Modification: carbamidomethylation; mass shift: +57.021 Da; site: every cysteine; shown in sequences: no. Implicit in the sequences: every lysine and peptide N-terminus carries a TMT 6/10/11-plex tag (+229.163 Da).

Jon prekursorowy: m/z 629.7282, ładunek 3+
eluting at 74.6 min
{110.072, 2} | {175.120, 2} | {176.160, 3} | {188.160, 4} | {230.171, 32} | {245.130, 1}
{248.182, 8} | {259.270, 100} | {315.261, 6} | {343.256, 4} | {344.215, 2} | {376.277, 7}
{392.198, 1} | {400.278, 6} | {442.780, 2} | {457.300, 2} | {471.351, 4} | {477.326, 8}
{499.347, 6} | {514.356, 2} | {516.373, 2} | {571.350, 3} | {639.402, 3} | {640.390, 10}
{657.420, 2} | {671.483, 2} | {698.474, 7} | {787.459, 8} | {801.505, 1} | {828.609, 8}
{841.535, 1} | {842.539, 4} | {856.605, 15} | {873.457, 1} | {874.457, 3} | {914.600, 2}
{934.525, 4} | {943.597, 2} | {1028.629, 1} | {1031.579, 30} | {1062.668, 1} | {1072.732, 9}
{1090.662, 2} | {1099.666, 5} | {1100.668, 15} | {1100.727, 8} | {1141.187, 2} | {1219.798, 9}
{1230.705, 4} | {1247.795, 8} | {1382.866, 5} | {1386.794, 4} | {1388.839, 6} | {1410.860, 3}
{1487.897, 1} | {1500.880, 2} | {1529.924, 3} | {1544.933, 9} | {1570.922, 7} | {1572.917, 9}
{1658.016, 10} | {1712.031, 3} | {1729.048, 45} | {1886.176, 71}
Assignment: LGVKPFFYTK
Assignment confidence: 99%
Molecular formula: C85[13C]12H150N15[15N]3O19; Matched intensity: 38%; Cleavages seen: 9 of 9; Protein: Asparagine synthetase [glutamine-hydrolyzing] 3 (asnO, O05272); Position in protein: 144-153
Peaks accounted for:
230.171,whole tag
1031.579,y6
856.605,b4
640.390,y3
1219.798,a7
1072.732,a6
1544.933,y9
1247.795,b7
787.459,y4
1100.727,b6
477.326,y2
828.609,a4
376.277,y1
1388.839,y7
315.261,a1
400.278,b2
499.347,b3
1382.866,a8
343.256,b1
934.525,y5
471.351,a3
1410.860,b8
514.356,GVK internal
1487.897,y8
392.198,PFF internal

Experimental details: Species of origin: Bacillus subtilis PY79. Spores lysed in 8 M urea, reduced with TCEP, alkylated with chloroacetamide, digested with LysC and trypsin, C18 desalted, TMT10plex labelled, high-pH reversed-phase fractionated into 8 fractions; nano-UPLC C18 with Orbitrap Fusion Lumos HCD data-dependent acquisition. The protease here was trypsin.